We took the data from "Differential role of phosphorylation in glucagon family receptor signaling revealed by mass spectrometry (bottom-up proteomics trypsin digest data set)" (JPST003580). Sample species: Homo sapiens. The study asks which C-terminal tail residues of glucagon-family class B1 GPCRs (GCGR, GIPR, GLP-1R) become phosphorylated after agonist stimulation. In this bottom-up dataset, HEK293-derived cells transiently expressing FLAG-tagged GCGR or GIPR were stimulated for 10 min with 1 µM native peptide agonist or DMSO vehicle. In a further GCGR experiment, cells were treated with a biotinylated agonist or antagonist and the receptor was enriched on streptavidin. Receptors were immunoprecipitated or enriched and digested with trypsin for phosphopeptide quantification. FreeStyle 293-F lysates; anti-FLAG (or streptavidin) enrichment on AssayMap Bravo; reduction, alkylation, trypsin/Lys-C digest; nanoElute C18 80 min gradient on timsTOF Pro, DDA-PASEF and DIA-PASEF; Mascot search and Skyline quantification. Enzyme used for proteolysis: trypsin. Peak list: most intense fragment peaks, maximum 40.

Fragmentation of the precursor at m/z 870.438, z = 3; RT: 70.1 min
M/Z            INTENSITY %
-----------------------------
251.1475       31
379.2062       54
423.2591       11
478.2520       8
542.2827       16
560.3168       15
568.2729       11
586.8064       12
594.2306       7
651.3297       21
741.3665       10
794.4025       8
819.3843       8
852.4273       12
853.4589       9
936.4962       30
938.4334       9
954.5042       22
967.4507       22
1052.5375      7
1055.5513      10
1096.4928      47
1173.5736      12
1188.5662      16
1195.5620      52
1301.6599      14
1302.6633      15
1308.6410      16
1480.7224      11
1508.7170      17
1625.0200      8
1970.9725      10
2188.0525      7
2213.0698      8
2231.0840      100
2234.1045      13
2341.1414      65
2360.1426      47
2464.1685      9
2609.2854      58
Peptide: IHQPYTLTFAELVEDYEHYIK (firm, 99%)
Mods: none
Chemical formula: C123H177N27O36
Calculated monoisotopic mass: 2608.2850 Da
Cleavages seen: 14 of 20
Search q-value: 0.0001
Protein: Probable ATP-dependent RNA helicase DDX20 (DDX20, Q9UHI6)
Organism: Homo sapiens
Residues the ladder does not order: I1-H2, P4-Y5, T6-L7, Y16-E17, Y19-K21
Peak annotations: 251.15: b2+ | 379.21: b3+ | 423.26: y3+ | 542.28: b9-H2O++ | 560.32: y4+ | 586.81: b10++ | 651.33: b11++ | 819.38: y13-H2O++ | 852.43: y6+ | 853.46: b7+ | 936.50: b8-H2O+ | 954.50: b8+ | 967.45: y7+ | 1096.49: y8+ | 1195.56: y9+ | 1301.66: b11+ | 1302.66: b11+ iso1 | 1308.64: y10+ | 1508.72: y12+ | 1970.97: y16+ | 2213.07: y18-H2O+ | 2231.08: y18+ | 2341.14: y19-H2O+ | 2609.29: prec+